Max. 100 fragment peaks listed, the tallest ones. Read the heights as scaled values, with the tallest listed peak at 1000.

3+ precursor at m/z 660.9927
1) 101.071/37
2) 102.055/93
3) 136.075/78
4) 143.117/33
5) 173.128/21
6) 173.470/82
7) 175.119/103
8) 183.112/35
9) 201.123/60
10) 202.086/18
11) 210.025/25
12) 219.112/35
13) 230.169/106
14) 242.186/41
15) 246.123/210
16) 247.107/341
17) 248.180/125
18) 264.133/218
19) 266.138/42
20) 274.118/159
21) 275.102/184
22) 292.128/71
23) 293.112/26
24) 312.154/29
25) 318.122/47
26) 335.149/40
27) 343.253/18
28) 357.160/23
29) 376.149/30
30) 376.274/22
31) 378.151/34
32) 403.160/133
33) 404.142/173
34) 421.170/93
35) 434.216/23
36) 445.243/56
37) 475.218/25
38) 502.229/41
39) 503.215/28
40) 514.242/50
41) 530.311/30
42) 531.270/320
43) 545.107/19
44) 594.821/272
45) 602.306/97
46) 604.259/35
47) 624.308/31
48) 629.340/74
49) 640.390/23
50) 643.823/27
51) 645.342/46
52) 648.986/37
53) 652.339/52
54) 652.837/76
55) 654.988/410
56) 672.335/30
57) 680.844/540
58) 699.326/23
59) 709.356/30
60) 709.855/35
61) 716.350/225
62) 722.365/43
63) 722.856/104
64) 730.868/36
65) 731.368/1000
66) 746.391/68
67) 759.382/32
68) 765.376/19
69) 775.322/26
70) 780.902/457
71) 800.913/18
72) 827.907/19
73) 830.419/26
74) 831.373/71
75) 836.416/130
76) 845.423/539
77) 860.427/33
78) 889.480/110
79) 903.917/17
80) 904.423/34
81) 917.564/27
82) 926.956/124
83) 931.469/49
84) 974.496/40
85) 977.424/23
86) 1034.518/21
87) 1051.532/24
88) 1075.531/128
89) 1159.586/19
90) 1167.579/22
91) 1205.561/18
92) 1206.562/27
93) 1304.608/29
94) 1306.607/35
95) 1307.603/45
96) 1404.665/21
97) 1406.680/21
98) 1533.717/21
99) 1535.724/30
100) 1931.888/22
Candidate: QYEVTGDK(tmt)DNAPVC(cam)R
Match probability: 0.99
Elemental formula: C80[13C]4H134N23[15N]O29S; Monoisotopic mass: 1979.9574 Da; Precursor error: -0.6 ppm; Bond coverage: 14 of 14; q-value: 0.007; Protein's organism: Chaetomium thermophilum
Ions assigned: 101.071 -> a1; 102.055 -> Imm-E; 136.075 -> Imm-Y; 173.128 -> int(VT-CO); 175.119 -> y1; 183.112 -> int(VT-H2O); 201.123 -> int(VT); 230.169 -> cleaved tag; 264.133 -> a2; 266.138 -> y4++; 274.118 -> b2-H2O; 275.102 -> b2-NH3; 292.128 -> b2; 293.112 -> int(YE); 318.122 -> y2-NH3; 335.149 -> y2; 357.160 -> int(PVC(cam)); 403.160 -> b3-H2O; 404.142 -> b3-NH3; 421.170 -> b3; 434.216 -> y3; 502.229 -> b4-H2O; 503.215 -> b4-NH3; 514.242 -> y4-NH3; 530.311 -> int(GDK(tmt)); 531.270 -> y4; 594.821 -> y8++; 602.306 -> y5; 604.259 -> b5-NH3; 624.308 -> b9-H2O++; 643.823 -> y9-NH3++; 645.342 -> int(GDK(tmt)D); 652.339 -> y9++; 652.837 -> y9++ M+1; 654.988 -> parent-H2O+++; 672.335 -> y10-NH3++; 680.844 -> y10++; 699.326 -> y6-NH3; 716.350 -> y6; 722.365 -> y11-H2O++; 722.856 -> y11-NH3++; 731.368 -> y11++; 765.376 -> b12-H2O++; 775.322 -> b7-H2O; 780.902 -> y12++; 831.373 -> y7; 836.416 -> y13-H2O++; 845.423 -> y13++; 926.956 -> y14++

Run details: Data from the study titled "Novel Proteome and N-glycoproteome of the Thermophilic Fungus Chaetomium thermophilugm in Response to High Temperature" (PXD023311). The sample is from Thermochaetoides thermophila. Proteins were proteolysed with trypsin. Fragmentation was carried out by HCD, with Q Exactive Plus as the instrument.